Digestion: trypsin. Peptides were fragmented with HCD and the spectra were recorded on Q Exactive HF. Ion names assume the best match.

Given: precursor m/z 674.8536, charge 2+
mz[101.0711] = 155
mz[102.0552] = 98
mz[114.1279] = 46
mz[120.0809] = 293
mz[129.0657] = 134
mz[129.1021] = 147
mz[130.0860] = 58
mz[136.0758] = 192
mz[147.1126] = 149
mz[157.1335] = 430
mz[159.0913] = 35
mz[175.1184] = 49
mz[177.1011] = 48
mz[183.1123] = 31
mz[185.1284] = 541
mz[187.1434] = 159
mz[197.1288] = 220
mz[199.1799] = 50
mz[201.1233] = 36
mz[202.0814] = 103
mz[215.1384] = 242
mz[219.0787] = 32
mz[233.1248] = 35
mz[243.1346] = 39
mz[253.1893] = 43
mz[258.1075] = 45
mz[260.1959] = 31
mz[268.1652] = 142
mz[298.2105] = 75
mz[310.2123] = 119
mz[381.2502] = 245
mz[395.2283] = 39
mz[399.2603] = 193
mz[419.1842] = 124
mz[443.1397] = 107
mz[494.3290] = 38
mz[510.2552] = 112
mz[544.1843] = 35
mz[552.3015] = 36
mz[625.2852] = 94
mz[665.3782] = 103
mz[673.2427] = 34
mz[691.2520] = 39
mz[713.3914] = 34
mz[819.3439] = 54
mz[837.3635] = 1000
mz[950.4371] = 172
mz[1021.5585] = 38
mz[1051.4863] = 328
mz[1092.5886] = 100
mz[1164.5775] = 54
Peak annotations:
ion	m/z
y1 +K	147.11
y3 +TF	395.23
y4 +D	510.26
y5 +D	625.29
y7 +PD	837.36
y7 2+	419.18
y8 +L	950.44
y9 +T	1051.49
y10 +I	1164.58
b2 +AL	185.13
b3 +I	298.21
b4 +T	399.26
y1-H2O	129.10
y1-NH3	130.09
y7-H2O	819.34
b4-H2O	381.25
b5-H2O	494.33
a2	157.13
int IT-CO	187.14
int IT-H2O	197.13
int IT	215.14
int PDDD	443.14
int PDDDT	544.18
int PDDDTF	691.25
imm F	120.08
Candidates:
1) ALITLPDDDTFK - 0.99
Molecular formula: C61H97N13O21 | Theoretical neutral mass: 1347.6922 Da | Mass error: +0.3 ppm | Bonds covered: 8 of 11 | Residues the ladder does not order: A1-L2, P6-D7, T10-F11